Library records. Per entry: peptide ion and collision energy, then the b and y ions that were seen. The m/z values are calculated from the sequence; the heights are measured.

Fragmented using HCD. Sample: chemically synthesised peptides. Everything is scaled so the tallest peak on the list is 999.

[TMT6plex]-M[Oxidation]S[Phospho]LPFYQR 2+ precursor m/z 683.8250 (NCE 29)
[175.1190]=559 (y(1))
[303.1775]=90 (y(2))
[377.2056]=180 (b(1))
[466.2408]=170 (y(3))
[544.2040]=150 (b(2))
[657.2880]=50 (b(3))
[710.3621]=999 (y(5))
[823.4461]=769 (y(6))
[901.4092]=100 (b(5))
[990.4445]=80 (y(7))
[1064.4725]=80 (b(6))

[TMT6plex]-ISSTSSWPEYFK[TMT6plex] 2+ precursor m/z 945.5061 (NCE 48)
[343.2543]=999 (b(1))
[376.2757]=420 (y(1))
[430.2863]=679 (b(2))
[517.3184]=470 (b(3))
[523.3442]=170 (y(2))
[618.3660]=410 (b(4))
[686.4075]=110 (y(3))
[705.3980]=370 (b(5))
[792.4301]=160 (b(6))
[815.4501]=30 (y(4))
[912.5028]=70 (y(5))

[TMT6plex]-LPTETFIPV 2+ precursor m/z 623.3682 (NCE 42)
[215.1390]=999 (y(2))
[343.2543]=430 (b(1))
[440.3070]=20 (b(2))
[541.3547]=90 (b(3))
[670.3973]=280 (b(4))
[771.4450]=370 (b(5))
[918.5134]=140 (b(6))
[1031.5974]=10 (b(7))

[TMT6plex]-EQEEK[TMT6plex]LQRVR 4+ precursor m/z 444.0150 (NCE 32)
[175.1190]=666 (y(1))
[343.5678]=999 (y(6)^3)
[386.5821]=999 (y(7)^3)
[472.2824]=333 (y(9)^3)
[487.2714]=666 (b(2))
[500.6243]=666 (b(8)^3)
[533.6470]=666 (b(9)^3)
[551.8109]=999 (b(5)^2)
[616.3140]=666 (b(3))
[745.3566]=333 (b(4))

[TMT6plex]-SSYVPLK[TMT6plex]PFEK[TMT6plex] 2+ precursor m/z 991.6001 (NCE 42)
[317.2022]=230 (b(1))
[376.2757]=230 (y(1))
[404.2343]=719 (b(2))
[505.3183]=140 (y(2))
[553.8524]=30 (y(5)^2)
[567.2976]=999 (b(3))
[617.3840]=30 (b(7)^2)
[652.3867]=60 (y(3))
[658.9208]=70 (y(7)^2)
[666.3660]=529 (b(4))
[749.4395]=649 (y(4))
[763.4188]=50 (b(5))
[876.5028]=60 (b(6))
[1106.6974]=60 (y(5))
[1219.7815]=10 (y(6))
[1233.7607]=30 (b(7))
[1316.8342]=110 (y(7))

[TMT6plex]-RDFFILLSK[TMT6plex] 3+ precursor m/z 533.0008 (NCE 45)
[193.6393]=80 (b(1)^2)
[251.1528]=839 (b(2)^2)
[324.6870]=260 (b(3)^2)
[376.2757]=370 (y(1))
[386.2713]=80 (b(1))
[398.2212]=420 (b(4)^2)
[454.7632]=220 (b(5)^2)
[463.3078]=999 (y(2))
[501.2982]=130 (b(2))
[511.3052]=80 (b(6)^2)
[576.3918]=559 (y(3))
[648.3667]=160 (b(3))
[689.4759]=270 (y(4))
[795.4351]=410 (b(4))
[802.5599]=30 (y(5))
[908.5192]=180 (b(5))
[1021.6032]=60 (b(6))

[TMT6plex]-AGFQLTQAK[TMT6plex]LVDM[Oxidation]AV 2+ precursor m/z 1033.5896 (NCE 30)
[301.2073]=80 (b(1))
[358.2288]=40 (b(2))
[505.2972]=80 (b(3))
[633.3558]=90 (b(4))
[702.4242]=210 (b(9)^2)
[746.4398]=90 (b(5))
[758.9662]=280 (b(10)^2)
[808.5004]=310 (b(11)^2)
[847.4875]=50 (b(6))
[866.0139]=999 (b(12)^2)
[939.5316]=130 (b(13)^2)
[975.0502]=140 (b(14)^2)
[975.5461]=170 (b(7))
[1020.5961]=20 (y(7))
[1046.5833]=70 (b(8))
[1091.6332]=30 (y(8))
[1320.7395]=30 (y(10))
[1403.8411]=20 (b(9))
[1433.8235]=20 (y(11))

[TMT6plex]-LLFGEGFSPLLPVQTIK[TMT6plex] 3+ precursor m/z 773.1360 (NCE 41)
[343.2543]=559 (b(1))
[376.2757]=999 (y(1))
[456.3383]=569 (b(2))
[457.7972]=40 (y(6)^2)
[489.3598]=480 (y(2))
[590.4075]=599 (y(3))
[603.4067]=330 (b(3))
[660.4282]=240 (b(4))
[718.4661]=480 (y(4))
[789.4708]=539 (b(5))
[817.5345]=170 (y(5))
[846.4922]=759 (b(6))
[914.5872]=729 (y(6))
[993.5607]=350 (b(7))
[1080.5928]=490 (b(8))
[1177.6455]=60 (b(9))
[1290.7295]=130 (b(10))

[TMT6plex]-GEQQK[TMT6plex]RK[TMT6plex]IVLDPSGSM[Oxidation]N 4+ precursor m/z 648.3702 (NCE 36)
[133.0608]=160 (y(1))
[280.0962]=70 (y(2))
[367.1282]=10 (y(3))
[416.2343]=10 (b(2))
[585.7118]=20 (b(9)^3)
[608.2344]=40 (y(6))
[623.4065]=30 (b(10)^3)
[661.7488]=999 (b(11)^3)
[694.0997]=20 (b(12)^3)
[723.1104]=60 (b(13)^3)
[742.1176]=130 (b(14)^3)
[771.1282]=90 (b(15)^3)
[992.1196]=30 (b(11)^2)

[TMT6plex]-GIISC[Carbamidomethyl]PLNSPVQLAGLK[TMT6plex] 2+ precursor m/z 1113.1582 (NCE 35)
[287.1917]=330 (b(1))
[376.2757]=709 (y(1))
[400.2757]=939 (b(2))
[489.3598]=220 (y(2))
[513.3598]=789 (b(3))
[546.3813]=869 (y(3))
[600.3918]=619 (b(4))
[617.4184]=749 (y(4))
[730.5024]=440 (y(5))
[733.4506]=140 (y(12)^2)
[760.4225]=999 (b(5))
[813.4659]=40 (y(13)^2)
[857.4752]=60 (b(6))
[858.5610]=360 (y(6))
[957.6295]=90 (y(7))
[970.5593]=390 (b(7))
[1054.6823]=869 (y(8))
[1084.6022]=569 (b(8))
[1141.7142]=450 (y(9))
[1171.6343]=569 (b(9))
[1255.7572]=300 (y(10))
[1367.7555]=210 (b(11))
[1465.8939]=759 (y(12))
[1495.8140]=200 (b(12))
[1608.8981]=170 (b(13))
[1625.9247]=130 (y(13))
[1679.9352]=120 (b(14))
[1712.9567]=260 (y(14))
[1736.9567]=60 (b(15))
[1826.0408]=100 (y(15))
[1850.0408]=40 (b(16))

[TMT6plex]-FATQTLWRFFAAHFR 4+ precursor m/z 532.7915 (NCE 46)
[175.1190]=599 (y(1))
[230.1268]=240 (y(3)^2)
[322.1874]=340 (y(2))
[377.2386]=999 (b(1))
[448.2757]=819 (b(2))
[459.2463]=230 (y(3))
[530.2834]=220 (y(4))
[549.3234]=380 (b(3))
[601.3205]=230 (y(5))
[617.3507]=160 (b(8)^2)
[619.3225]=170 (y(9)^2)
[675.8646]=100 (y(10)^2)
[677.3820]=220 (b(4))
[726.3884]=150 (y(11)^2)
[748.3889]=190 (y(6))
[778.4297]=80 (b(5))
[891.5137]=60 (b(6))
[895.4573]=150 (y(7))

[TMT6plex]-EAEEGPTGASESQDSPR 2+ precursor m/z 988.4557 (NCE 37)
[175.1190]=140 (y(1))
[272.1717]=150 (y(2))
[359.2037]=999 (y(3))
[430.2499]=210 (b(2))
[474.2307]=30 (y(4))
[559.2925]=360 (b(3))
[602.2892]=30 (y(5))
[688.3351]=340 (b(4))
[689.3213]=220 (y(6))
[745.3566]=220 (b(5))
[818.3639]=40 (y(7))
[842.4093]=20 (b(6))
[905.3959]=70 (y(8))
[943.4570]=80 (b(7))
[976.4330]=50 (y(9))
[1000.4785]=90 (b(8))
[1033.4545]=90 (y(10))
[1071.5156]=110 (b(9))
[1134.5022]=30 (y(11))
[1158.5476]=50 (b(10))
[1231.5549]=130 (y(12))
[1287.5902]=70 (b(11))
[1288.5764]=320 (y(13))
[1374.6222]=30 (b(12))
[1417.6190]=120 (y(14))
[1502.6808]=20 (b(13))
[1546.6616]=60 (y(15))
[1617.6987]=220 (y(16))
[1704.7397]=20 (b(15))
[1801.7926]=20 (b(16))

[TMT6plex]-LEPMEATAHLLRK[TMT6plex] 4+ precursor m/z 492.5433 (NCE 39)
[299.2061]=30 (y(5)^3)
[322.8852]=10 (y(6)^3)
[323.2341]=20 (y(3)^2)
[343.2543]=200 (b(1))
[356.5677]=10 (y(7)^3)
[376.2757]=90 (y(1))
[379.7761]=50 (y(4)^2)
[448.3056]=140 (y(5)^2)
[472.2969]=999 (b(2))
[483.8241]=200 (y(6)^2)
[534.3480]=330 (y(7)^2)
[569.3496]=250 (b(3))
[569.8665]=539 (y(8)^2)
[634.3878]=490 (y(9)^2)
[645.4609]=10 (y(3))
[699.9081]=90 (y(10)^2)
[700.3901]=220 (b(4))
[829.4327]=60 (b(5))

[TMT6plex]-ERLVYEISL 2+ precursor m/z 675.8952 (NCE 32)
[132.1019]=70 (y(1))
[219.1339]=380 (y(2))
[332.2180]=30 (y(3))
[359.2128]=30 (b(1))
[364.2368]=40 (b(4)^2)
[445.7685]=80 (b(5)^2)
[496.7924]=50 (y(8)^2)
[510.2898]=999 (b(6)^2)
[515.3139]=20 (b(2))
[566.8318]=619 (b(7)^2)
[610.3478]=619 (b(8)^2)
[628.3979]=10 (b(3))
[727.4664]=40 (b(4))
[890.5297]=20 (b(5))
[992.5775]=20 (y(8))
[1019.5723]=190 (b(6))
[1132.6564]=90 (b(7))
[1219.6884]=20 (b(8))